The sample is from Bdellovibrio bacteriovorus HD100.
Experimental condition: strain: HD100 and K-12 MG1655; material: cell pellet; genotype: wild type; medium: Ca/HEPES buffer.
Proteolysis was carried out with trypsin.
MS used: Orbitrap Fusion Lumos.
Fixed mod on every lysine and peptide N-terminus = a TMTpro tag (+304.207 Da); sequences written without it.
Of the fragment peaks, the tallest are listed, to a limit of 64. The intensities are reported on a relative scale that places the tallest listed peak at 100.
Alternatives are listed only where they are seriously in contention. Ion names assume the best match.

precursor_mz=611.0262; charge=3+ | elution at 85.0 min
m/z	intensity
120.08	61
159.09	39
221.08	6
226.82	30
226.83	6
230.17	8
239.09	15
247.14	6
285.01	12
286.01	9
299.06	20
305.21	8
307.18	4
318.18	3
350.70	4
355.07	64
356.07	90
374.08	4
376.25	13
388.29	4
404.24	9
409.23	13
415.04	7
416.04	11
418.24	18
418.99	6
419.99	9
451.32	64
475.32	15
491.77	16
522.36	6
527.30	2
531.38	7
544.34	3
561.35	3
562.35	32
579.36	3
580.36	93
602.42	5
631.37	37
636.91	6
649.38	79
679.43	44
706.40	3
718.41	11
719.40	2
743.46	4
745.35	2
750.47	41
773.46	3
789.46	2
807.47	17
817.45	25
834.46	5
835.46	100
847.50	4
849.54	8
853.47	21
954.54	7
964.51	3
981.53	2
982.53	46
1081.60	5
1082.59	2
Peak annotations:
y1 +K: 451.32
y2 +E: 580.36
y3 +V: 679.43
y4 +A: 750.47
y5 +V: 849.54
b1 +A: 376.25
b2 +V: 475.32
b3 +S: 562.35
b4 +S: 649.38
b5 +W: 835.46
b6 +F: 982.53
b7 +V: 1081.60
b3-18: 544.34
b4-18: 631.37
b5-18: 817.45
b6-18: 964.51
a5: 807.47
a6: 954.54
internal FV: 247.14
internal FVA: 318.18
Imm-F: 120.08
Imm-W: 159.09
intact tag: 305.21
Leading candidate: AVSSWFVAVEK
How sure: 0.99
Precursor error: +1.7 ppm; Share of listed intensity explained: 62%; Taxon: Bdellovibrio bacteriovorus; Order taken from the database: none